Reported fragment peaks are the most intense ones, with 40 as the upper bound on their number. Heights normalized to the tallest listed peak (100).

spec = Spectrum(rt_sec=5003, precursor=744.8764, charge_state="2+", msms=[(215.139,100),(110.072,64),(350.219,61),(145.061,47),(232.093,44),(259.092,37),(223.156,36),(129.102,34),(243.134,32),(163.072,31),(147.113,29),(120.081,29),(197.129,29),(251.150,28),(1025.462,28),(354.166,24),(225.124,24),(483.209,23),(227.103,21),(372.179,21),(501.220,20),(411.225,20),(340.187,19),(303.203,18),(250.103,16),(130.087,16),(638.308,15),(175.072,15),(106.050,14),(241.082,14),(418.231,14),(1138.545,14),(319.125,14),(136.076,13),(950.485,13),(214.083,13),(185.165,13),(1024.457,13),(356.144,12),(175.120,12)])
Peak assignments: 106.050 = y1, 163.072 = y2, 250.103 = y3, 243.134 = b2, 372.179 = b3, 501.220 = b4, 145.061 = y2-H2O, 232.093 = y3-H2O, 319.125 = y4-H2O, 225.124 = b2-H2O, 354.166 = b3-H2O, 483.209 = b4-H2O, 411.225 = b7-H2O 2+, 950.485 = b8-H2O, 215.139 = a2, 175.072 = int(SS), 227.103 = int(PE), 241.082 = int(EE-H2O), 259.092 = int(EE), 340.187 = int(PEI)
Sequence: EIEELKPEIASSGS
Estimated confidence: fairly high
Modified residues: none
Molecular formula: C63H105N15O26
Mass error: +1.8 ppm
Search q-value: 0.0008
Source protein: Small ribosomal subunit protein RACK1 (rack-1, Q21215)
Residues: 272-285
Protein's organism: Caenorhabditis elegans
Order taken from the database: E1-I2, L5-S11

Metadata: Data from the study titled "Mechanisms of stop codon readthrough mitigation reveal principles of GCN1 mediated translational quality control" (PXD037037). Species listed for the study: Caenorhabditis elegans and Homo sapiens. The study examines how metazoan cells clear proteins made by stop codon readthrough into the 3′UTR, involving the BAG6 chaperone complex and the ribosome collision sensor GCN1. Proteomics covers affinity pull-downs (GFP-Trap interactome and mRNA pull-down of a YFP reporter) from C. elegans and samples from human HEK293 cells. enzyme=trypsin. Fragmentation: HCD; instrument: Q Exactive HF.